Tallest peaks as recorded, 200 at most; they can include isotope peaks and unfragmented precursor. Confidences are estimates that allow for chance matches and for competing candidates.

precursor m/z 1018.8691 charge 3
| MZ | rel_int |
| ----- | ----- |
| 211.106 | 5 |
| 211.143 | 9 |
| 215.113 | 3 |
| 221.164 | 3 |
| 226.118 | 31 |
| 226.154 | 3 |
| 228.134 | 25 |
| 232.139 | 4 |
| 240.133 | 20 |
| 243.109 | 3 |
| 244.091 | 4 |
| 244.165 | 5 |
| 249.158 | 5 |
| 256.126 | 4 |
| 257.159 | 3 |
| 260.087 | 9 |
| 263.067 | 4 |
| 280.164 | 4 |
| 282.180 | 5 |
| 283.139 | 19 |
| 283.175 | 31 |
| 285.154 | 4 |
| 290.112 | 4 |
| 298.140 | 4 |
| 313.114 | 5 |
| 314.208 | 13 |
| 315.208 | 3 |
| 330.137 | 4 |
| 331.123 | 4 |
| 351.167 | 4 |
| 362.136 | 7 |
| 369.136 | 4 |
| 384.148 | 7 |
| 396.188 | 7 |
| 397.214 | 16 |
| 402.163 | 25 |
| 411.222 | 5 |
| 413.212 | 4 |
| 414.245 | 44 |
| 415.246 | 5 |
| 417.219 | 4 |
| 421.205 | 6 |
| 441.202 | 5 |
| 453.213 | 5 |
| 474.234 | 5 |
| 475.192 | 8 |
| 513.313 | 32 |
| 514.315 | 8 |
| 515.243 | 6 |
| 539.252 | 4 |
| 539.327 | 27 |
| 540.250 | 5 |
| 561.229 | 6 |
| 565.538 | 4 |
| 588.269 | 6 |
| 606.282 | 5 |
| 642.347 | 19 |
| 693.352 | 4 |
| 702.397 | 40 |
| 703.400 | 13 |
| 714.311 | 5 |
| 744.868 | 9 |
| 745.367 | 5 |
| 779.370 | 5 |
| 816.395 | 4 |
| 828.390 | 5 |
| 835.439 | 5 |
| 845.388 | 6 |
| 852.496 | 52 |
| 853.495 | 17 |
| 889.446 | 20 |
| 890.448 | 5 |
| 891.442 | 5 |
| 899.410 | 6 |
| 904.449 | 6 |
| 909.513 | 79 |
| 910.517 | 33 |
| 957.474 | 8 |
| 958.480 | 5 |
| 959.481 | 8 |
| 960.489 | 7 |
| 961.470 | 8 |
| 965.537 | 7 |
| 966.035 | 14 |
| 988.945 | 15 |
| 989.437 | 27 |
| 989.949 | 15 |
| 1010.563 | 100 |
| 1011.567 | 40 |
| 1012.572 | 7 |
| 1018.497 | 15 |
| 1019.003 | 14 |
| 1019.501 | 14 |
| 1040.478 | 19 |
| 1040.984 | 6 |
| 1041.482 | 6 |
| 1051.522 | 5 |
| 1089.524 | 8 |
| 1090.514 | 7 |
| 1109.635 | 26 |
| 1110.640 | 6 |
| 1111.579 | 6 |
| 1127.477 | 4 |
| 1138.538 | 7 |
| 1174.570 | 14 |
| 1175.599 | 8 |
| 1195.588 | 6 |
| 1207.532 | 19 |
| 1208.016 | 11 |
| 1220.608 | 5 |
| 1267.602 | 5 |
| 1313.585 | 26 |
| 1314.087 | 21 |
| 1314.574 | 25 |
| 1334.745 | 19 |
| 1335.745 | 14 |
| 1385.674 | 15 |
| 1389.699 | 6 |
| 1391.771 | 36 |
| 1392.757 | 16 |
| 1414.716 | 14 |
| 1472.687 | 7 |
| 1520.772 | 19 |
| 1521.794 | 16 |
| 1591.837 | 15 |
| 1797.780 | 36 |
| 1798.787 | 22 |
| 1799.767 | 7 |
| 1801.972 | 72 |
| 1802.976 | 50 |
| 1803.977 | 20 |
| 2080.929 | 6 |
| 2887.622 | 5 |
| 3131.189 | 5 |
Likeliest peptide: NIGGAGSYIYEKPLAEGPQVTGPIEVPAAR (confidence 0.99)
Mods: none; Elemental formula: C137H216N36O43; Bond coverage: 16 of 29; Source protein: Cysteine-rich protein 2 (CRIP2, P52943); Residues: 68-97; Precursor neutral mass: 3053.585 Da; Residues the ladder does not order: N1-I2, G4-A5, G6-I9, Y10-E11, P13-L14, A15-E16, P18-Q19, P23-I24, P27-R30
Identified fragments: 414.25 = y4, 513.31 = y5, 257.16 = y5²⁺, 642.35 = y6, 852.50 = y8, 909.51 = y9, 1010.56 = y10, 1109.64 = y11, 1334.75 = y13, 1391.77 = y14, 1591.84 = y16, 1801.97 = y18, 965.54 = y19²⁺, 1111.58 = y21²⁺, 228.13 = b2, 285.15 = b3, 413.21 = b5, 397.21 = y4-NH3, 211.11 = b2-NH3, 396.19 = b5-NH3, 453.21 = b6-NH3, 539.25 = b7-H2O, 540.25 = b7-NH3, 816.40 = b9-NH3, 211.14 = internal-PL, 226.12 = internal-PQ, 226.15 = internal-KP, 240.13 = internal-PAA, 243.11 = internal-GGAG, 282.18 = internal-PLA, 283.14 = internal-GPQ, 411.22 = internal-PLAE, 421.21 = internal-YEK, 415.25 = y4 M+1, 514.32 = y5 M+1, 853.50 = y8 M+1, 910.52 = y9 M+1, 966.04 = y19²⁺ M+1, 1011.57 = y10 M+1, 1012.57 = y10 M+2, 1110.64 = y11 M+1, 1335.75 = y13 M+1, 1802.98 = y18 M+1, 1803.98 = y18 M+2

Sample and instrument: The sample originates from Homo sapiens. Conditions of this sample: material: lymph node metastasis tissue; clinical group: metastatic melanoma; extract: tryptic peptides, SCX fractionated; method: nano-LC C18, Q Exactive top10 DDA; fraction: SCX fraction 60 mM KCl. The peptide ions were fragmented by HCD.